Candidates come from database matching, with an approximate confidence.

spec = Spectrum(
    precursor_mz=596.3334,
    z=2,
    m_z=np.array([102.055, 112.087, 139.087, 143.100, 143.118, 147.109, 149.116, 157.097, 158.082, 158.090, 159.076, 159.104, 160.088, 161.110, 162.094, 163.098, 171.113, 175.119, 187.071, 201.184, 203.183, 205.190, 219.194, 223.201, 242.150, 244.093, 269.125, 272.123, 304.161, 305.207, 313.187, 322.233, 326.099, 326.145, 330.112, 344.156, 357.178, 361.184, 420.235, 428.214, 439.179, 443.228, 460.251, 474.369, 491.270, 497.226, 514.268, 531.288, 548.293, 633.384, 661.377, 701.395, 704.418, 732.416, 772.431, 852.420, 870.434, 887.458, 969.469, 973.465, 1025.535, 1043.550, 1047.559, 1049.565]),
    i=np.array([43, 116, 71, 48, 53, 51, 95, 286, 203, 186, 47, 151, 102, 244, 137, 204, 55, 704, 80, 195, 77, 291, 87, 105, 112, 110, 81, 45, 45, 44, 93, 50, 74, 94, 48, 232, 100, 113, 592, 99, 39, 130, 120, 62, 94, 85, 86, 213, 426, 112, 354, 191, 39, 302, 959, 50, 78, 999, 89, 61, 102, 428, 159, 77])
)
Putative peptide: (itraq8)-DAGIAVGER
Conf.: secure
Modified residues: an iTRAQ 8-plex tag on the N-terminus
Precursor error: -3.3 ppm
Intensity explained: 54%
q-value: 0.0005
Protein: Pyridine nucleotide-disulfide oxidoreductase domain-containing protein 1 (PTTT1_LOCUS9729, A0A8J9TG59)
Organism: Phaeodactylum tricornutum
Neutral mass: 1190.652 Da
Stretches of unproven order: none
Annotation: 175.119 y1, 304.161 y2, 361.184 y3, 460.251 y4, 531.288 y5, 701.395 y7, 772.431 y8, 420.235 b1, 491.270 b2, 548.293 b3, 661.377 b4, 732.416 b5, 158.090 y1-NH3, 344.156 y3-NH3, 443.228 y4-NH3, 514.268 y5-NH3, 633.384 a4, 143.118 int. GI-CO, 157.097 int. VG, 159.076 int. GE-CO, 171.113 int. GI, 187.071 int. GE, 242.150 int. AGI, 313.187 int. AGIA, 357.178 int. AVGE, 102.055 Imm-E, 112.087 Imm-R-NH3

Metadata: The biological source of the sample is Phaeodactylum tricornutum. The sample: material: cells. Digest: trypsin. The instrument in this experiment was LTQ Orbitrap Velos.